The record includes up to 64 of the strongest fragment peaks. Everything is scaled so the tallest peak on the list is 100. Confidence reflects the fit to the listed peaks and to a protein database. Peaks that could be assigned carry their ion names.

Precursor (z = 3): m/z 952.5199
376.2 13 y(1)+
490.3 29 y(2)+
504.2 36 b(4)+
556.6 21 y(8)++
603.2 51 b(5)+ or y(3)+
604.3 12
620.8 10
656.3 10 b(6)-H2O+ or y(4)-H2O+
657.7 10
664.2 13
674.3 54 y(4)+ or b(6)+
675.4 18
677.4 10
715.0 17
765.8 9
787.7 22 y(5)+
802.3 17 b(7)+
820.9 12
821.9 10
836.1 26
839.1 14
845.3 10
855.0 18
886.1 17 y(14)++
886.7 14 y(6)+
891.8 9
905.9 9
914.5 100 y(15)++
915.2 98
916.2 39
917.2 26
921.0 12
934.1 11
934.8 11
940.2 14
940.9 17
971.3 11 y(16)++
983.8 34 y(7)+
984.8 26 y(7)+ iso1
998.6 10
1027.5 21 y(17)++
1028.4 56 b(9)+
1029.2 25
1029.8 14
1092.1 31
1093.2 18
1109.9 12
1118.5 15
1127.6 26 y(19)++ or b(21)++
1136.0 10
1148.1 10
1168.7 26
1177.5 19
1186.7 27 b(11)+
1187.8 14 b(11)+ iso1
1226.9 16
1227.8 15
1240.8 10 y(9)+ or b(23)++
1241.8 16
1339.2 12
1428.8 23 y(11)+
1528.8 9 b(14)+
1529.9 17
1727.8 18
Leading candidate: [Acetyl]-M[Oxidation]ENAVAQILGTQLTSEQPVLALNK[TMT6plex] [very strong, 99%]
Molecular formula: C121[13C]4H212N31[15N]O41S
Precursor mass error: +2.3 ppm
Matched intensity: 47%
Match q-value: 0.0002
Source protein: RRP15-like protein (PAPYR_3575, A0ABQ8UQ78)
Protein's organism: Paratrimastix pyriformis

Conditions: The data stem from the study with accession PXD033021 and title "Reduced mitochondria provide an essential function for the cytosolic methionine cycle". This one is from Paratrimastix pyriformis. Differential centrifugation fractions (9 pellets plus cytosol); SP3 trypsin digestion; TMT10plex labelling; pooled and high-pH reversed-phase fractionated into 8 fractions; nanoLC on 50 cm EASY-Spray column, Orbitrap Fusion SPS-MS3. Sample conditions: material: cells; tmt channels: differential centrifugation subcellular fractions (LOPIT). Digestion: trypsin. Instrument used: Orbitrap Fusion. Fragmentation used: CID. Expect fragment mass errors of up to 0.5 m/z.